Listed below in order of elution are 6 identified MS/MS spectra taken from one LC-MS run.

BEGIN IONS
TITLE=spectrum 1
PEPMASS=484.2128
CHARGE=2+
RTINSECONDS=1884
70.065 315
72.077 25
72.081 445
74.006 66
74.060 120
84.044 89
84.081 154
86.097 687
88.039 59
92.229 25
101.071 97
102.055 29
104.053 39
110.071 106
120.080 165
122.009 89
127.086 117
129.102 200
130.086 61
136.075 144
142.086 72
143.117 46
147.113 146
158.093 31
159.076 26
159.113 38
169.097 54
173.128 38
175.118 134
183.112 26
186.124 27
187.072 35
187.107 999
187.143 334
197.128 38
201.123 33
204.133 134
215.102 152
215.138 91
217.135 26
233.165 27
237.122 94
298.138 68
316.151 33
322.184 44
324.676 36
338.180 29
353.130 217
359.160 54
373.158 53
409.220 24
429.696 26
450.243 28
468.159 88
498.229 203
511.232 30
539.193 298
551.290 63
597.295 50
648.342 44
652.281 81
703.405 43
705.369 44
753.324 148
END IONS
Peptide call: DVTIADC[+45.9877]GK
Confidence: 90%
Assigned peaks: 72.081 = imm. V; 74.060 = imm. T; 84.081 = imm. K-NH3; 86.097 = imm. L/I; 88.039 = a1; 129.102 = y1-H2O; 130.086 = y1-NH3; 147.113 = y1; 159.076 = internal AD-CO; 173.128 = internal VT-CO; 183.112 = internal VT-H2O; 186.124 = y2-H2O; 187.072 = internal AD; 187.107 = a2; 187.143 = internal TI-CO; 197.128 = internal TI-H2O; 201.123 = internal VT; 204.133 = y2; 215.102 = b2; 215.138 = internal TI; 298.138 = b3-H2O; 316.151 = b3; 353.130 = y3; 468.159 = y4; 539.193 = y5; 652.281 = y6; 753.324 = y7

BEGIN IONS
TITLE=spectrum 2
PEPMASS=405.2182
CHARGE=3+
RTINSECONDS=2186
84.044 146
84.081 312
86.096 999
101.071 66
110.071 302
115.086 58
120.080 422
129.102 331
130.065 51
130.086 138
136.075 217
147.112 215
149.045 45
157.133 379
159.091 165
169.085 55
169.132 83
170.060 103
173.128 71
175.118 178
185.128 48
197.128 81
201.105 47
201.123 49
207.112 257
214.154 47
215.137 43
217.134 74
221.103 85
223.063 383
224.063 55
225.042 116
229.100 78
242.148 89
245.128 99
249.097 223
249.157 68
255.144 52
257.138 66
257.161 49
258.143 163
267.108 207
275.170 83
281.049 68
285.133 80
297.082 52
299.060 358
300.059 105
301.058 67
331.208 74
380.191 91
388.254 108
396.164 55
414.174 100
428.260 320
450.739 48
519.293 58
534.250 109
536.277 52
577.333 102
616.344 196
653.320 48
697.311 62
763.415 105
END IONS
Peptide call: ALEHFPMLQK
Confidence: 99%
Assigned peaks: 84.044 = imm. E-H2O; 84.081 = imm. K-NH3; 86.096 = imm. L/I; 101.071 = imm. Q; 110.071 = imm. H; 120.080 = imm. F; 129.102 = y1-H2O; 130.086 = y1-NH3; 147.112 = y1; 157.133 = a2; 185.128 = b2; 257.161 = y2-H2O; 258.143 = y2-NH3; 275.170 = y2; 380.191 = internal LEH; 388.254 = y3; 396.164 = internal EHF-H2O; 414.174 = internal EHF; 450.739 = y7++; 519.293 = y4; 616.344 = y5; 763.415 = y6

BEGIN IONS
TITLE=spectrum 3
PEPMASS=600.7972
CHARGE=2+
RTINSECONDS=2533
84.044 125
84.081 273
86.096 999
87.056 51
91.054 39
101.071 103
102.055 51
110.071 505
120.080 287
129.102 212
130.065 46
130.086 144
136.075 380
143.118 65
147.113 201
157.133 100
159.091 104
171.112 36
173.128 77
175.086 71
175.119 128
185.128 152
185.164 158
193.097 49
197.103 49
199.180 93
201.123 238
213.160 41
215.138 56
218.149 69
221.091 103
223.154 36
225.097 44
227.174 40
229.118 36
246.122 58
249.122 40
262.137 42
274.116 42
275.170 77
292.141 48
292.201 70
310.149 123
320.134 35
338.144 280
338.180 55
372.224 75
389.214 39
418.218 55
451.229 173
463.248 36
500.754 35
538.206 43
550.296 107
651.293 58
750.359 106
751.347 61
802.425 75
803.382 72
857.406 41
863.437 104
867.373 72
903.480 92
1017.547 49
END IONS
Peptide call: [+42.0106]-ASHLVLC[+45.9877]NGAK
Confidence: 90%
Assigned peaks: 84.081 = imm. K-NH3; 86.096 = imm. L/I; 87.056 = imm. N; 110.071 = imm. H; 129.102 = y1-H2O; 130.086 = y1-NH3; 147.113 = y1; 185.164 = internal LV-CO; 197.103 = internal SH-CO; 201.123 = y2-NH3; 213.160 = internal LV; 218.149 = y2; 225.097 = internal SH; 275.170 = y3; 310.149 = a3; 320.134 = b3-H2O; 338.144 = b3; 338.180 = internal SHL; 389.214 = y4; 451.229 = b4; 500.754 = y9++; 538.206 = y5; 550.296 = b5; 651.293 = y6; 750.359 = y7; 863.437 = y8

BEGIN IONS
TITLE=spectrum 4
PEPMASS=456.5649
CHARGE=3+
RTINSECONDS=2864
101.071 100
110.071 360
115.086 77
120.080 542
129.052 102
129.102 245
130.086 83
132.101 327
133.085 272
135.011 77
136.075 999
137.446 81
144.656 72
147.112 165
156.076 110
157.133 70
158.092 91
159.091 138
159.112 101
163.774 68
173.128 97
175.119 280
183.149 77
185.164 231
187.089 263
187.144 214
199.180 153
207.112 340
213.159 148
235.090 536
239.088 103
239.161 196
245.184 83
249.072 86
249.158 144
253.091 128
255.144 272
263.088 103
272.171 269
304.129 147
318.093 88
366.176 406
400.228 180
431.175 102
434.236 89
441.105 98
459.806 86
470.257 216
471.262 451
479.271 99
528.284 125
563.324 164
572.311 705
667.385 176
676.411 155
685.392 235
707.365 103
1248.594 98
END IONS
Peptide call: C[+45.9877]LYASVLTAQPR
Confidence: 90%
Assigned peaks: 101.071 = imm. Q; 136.075 = imm. Y; 158.092 = y1-NH3; 175.119 = y1; 235.090 = a2; 255.144 = y2-NH3; 263.088 = b2; 272.171 = y2; 400.228 = y3; 471.262 = y4; 572.311 = y5; 667.385 = y6-H2O; 685.392 = y6

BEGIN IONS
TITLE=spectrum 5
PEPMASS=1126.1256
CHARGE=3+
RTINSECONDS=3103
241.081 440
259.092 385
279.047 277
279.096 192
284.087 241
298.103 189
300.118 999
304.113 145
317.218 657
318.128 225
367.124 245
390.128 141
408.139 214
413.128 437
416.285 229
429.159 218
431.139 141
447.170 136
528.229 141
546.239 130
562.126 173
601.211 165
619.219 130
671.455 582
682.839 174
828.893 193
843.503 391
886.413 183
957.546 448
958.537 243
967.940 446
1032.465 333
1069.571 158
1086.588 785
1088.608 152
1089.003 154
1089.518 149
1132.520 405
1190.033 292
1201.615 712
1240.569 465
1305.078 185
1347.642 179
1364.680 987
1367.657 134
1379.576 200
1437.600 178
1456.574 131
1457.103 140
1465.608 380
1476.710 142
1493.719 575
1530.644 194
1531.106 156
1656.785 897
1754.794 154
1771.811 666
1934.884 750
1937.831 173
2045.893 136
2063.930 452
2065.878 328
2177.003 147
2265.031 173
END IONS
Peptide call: STEEGDC[+45.9877]ETDSLEYDYEYDENGDRVVLGK
Confidence: 90%
Assigned peaks: 241.081 = internal EE-H2O; 259.092 = internal EE; 279.047 = internal C[+45.9877]E; 279.096 = internal YD; 300.118 = b3-H2O; 304.113 = internal TDS; 317.218 = y3; 318.128 = b3; 390.128 = internal EYD-H2O; 408.139 = internal EYD; 416.285 = y4; 429.159 = b4-H2O; 431.139 = internal EEGD; 447.170 = b4; 601.211 = b6-H2O; 619.219 = b6; 671.455 = y6; 682.839 = y12++; 828.893 = y14++; 843.503 = y8; 886.413 = y15++; 957.546 = y9; 967.940 = y16++; 1032.465 = y17++; 1069.571 = y10-NH3; 1086.588 = y10; 1089.003 = y18++; 1132.520 = y19++; 1190.033 = y20++; 1201.615 = y11; 1305.078 = y22++; 1347.642 = y12-NH3; 1364.680 = y12; 1379.576 = y23++; 1465.608 = y25++; 1493.719 = y13; 1656.785 = y14; 1754.794 = y15-NH3; 1771.811 = y15; 1934.884 = y16; 2045.893 = y17-H2O; 2063.930 = y17; 2177.003 = y18

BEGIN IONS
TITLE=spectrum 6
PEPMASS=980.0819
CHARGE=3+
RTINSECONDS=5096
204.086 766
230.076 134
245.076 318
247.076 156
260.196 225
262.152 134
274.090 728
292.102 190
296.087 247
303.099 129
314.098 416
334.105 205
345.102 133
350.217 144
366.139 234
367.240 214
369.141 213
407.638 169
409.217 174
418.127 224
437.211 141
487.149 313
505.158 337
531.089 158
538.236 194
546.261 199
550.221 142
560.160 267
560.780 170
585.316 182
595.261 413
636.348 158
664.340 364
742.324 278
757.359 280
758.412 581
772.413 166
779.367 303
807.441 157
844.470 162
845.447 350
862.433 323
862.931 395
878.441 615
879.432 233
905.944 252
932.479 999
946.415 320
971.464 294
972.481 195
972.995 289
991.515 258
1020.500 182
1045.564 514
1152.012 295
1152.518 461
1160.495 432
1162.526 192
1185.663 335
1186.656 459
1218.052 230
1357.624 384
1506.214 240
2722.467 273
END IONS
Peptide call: [+42.0106]-MEDSMDMDMSPLRPQNYLFGC[+45.9877]ELK
Confidence: 90%
Assigned peaks: 260.196 = y2; 303.099 = b2; 334.105 = internal DSM; 418.127 = b3; 487.149 = b4-H2O; 505.158 = b4; 538.236 = y4; 595.261 = y5; 742.324 = y6; 757.359 = y12++; 862.433 = y14++; 862.931 = y14++ M+1; 905.944 = y15++; 971.464 = y16++; 1152.012 = y19++; 1152.518 = y19++ M+1; 1357.624 = y11

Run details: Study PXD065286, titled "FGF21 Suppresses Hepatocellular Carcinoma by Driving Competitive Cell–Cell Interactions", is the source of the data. Sample origin: Canis lupus familiaris. The study asks how oncogenic hepatocytes trigger cell competition through FGF21, and whether S-nitrosylation of ASK1 drives this. This proteomics run maps S-nitrosylated cysteines on FLAG-tagged canine ASK1 from MDCK cells after tetracycline-induced Scrib knockdown. Recorded for this sample: strain: MDCK; material: cells; genotype: FLAG-tagged ASK1 stable expression with tetracycline-inducible Scrib shRNA; extract: biotin switch, anti-FLAG immunoprecipitation of ASK1, trypsin digest. The protein sample was treated with trypsin for digestion. Instrument | Q Exactive.